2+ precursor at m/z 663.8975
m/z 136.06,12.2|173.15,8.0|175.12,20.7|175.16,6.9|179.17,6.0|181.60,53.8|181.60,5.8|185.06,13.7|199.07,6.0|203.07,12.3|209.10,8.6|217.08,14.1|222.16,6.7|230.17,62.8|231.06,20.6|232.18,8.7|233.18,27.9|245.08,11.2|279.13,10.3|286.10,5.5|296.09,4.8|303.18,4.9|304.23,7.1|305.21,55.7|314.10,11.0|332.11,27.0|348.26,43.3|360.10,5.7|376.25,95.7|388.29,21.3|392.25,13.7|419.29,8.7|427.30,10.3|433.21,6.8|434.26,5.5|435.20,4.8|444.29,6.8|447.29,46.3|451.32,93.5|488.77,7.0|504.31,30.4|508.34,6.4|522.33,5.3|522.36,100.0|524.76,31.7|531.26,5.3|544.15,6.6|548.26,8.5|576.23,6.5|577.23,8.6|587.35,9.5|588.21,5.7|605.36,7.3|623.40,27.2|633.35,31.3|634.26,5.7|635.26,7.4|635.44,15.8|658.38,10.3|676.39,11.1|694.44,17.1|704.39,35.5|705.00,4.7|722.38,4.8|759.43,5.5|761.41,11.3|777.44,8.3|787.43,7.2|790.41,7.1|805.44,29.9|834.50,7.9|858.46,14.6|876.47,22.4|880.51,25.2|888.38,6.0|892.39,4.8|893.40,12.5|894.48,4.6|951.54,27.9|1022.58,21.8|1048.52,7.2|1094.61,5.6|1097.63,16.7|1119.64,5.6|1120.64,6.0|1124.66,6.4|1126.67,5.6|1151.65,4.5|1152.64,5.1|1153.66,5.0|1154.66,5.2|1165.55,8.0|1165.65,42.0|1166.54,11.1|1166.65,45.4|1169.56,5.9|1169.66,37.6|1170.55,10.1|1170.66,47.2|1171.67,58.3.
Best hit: [TMTpro]-AAGT[Formyl]ATAK[TMTpro]
Estimated probability: 0.90
Mods: a TMTpro tag on the N-terminus, formylation on T4 and a TMTpro tag on K8 | Formula: C45[13C]14H101N11[15N]4O18 | Calculated mass: 1325.7800 Da | Error: +0.3 ppm | Intensity explained: 42% | Bond coverage: 7 of 7 | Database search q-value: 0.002 | From protein: Histone H1.4 (H1-4, P43274) | Taxon: Mus musculus
Ions assigned: 305.21 -> intact tag; 348.26 -> a1; 376.25 -> b1; 419.29 -> a2; 447.29 -> b2; 451.32 -> y1; 504.31 -> b3; 522.36 -> y2; 605.36 -> a4; 623.40 -> y3; 633.35 -> b4; 676.39 -> a5; 694.44 -> y4; 704.39 -> b5; 777.44 -> a6; 787.43 -> b6-18; 805.44 -> b6; 858.46 -> b7-18; 876.47 -> b7; 880.51 -> y6; 951.54 -> y7

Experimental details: Sampled organism(s): Mus musculus. Conditions of this sample: material: liver; mixed channels: liver from 8 mouse strains (129S1/SvImJ, A/J, C57BL/6J, CAST/EiJ, NOD/ShiLtJ, NZO/HlLtJ, PWK/PhJ, WSB/EiJ). Digestion enzyme: trypsin. Tandem mass spectra were obtained on Orbitrap Eclipse by means of HCD fragmentation.